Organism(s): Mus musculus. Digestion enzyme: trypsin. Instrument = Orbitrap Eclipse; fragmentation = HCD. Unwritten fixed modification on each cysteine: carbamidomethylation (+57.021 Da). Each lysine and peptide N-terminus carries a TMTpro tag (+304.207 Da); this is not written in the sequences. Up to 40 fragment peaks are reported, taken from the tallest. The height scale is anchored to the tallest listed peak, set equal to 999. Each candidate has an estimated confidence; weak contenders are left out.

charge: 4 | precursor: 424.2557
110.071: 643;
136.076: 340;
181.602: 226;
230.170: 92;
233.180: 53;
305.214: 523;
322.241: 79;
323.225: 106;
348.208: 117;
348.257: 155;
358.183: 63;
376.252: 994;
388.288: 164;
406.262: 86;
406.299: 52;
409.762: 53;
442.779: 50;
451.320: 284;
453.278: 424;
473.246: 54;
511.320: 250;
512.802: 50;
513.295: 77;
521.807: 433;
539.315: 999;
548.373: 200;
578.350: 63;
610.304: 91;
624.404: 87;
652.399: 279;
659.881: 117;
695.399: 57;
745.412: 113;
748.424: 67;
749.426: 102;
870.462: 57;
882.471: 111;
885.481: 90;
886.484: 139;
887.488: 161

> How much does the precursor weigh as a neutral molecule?
1692.994 Da; that is (m/z − 1.00728) times 4.

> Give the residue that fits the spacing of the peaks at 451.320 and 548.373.
Peak-to-peak difference 97.053; matches proline (P), residue mass 97.053.

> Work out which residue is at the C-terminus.
The residue is lysine (K).

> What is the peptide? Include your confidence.
#1 AYIHSNRPK [99%]

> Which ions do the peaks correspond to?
[(110.071, "imm. H"), (136.076, "imm. Y"), (305.214, "whole tag"), (348.208, "y(6)+++"), (348.257, "a(1)"), (358.183, "int SNR"), (376.252, "b(1)"), (409.762, "y(4)++"), (451.320, "y(1)"), (453.278, "y(5)++"), (511.320, "a(2)"), (512.802, "y(6)-H2O++"), (513.295, "y(6)-NH3++"), (521.807, "y(6)++"), (539.315, "b(2)"), (548.373, "y(2)"), (578.350, "y(7)++"), (624.404, "a(3)"), (652.399, "b(3)"), (659.881, "y(8)++")]